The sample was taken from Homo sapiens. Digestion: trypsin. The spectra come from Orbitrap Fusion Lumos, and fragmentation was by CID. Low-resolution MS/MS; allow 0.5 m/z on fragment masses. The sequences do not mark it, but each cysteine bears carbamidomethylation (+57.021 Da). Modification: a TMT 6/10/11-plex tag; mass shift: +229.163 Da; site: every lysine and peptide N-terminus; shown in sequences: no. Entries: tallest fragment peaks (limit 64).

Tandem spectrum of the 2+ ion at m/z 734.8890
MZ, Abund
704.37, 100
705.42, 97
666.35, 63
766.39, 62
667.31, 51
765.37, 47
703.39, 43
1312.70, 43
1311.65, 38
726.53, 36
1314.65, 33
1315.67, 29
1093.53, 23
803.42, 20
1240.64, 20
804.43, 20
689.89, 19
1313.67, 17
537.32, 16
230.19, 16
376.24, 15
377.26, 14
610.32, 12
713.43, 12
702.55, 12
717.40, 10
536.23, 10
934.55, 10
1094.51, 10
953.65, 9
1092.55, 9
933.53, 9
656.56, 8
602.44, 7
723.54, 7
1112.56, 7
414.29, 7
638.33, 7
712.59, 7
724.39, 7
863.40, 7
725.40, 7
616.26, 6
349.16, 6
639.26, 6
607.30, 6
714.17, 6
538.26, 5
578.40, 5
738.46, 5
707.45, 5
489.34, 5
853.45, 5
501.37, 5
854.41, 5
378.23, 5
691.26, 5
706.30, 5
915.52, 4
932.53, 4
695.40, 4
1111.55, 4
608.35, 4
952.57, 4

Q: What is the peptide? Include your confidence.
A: FCEVPACK
Confidence in the match: firm
Close rivals: none

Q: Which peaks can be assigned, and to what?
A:
349.16  a1
376.24  y1
377.26  b1
378.23  b1 13C
536.23  y2
537.32  b2
538.26  b2 13C
607.30  y3
638.33  a3
666.35  b3
704.37  y4
765.37  b4
803.42  y5
932.53  y6
933.53  b6
1092.55  y7
1093.53  b7
1094.51  b7 13C

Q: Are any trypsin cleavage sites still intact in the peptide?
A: Zero.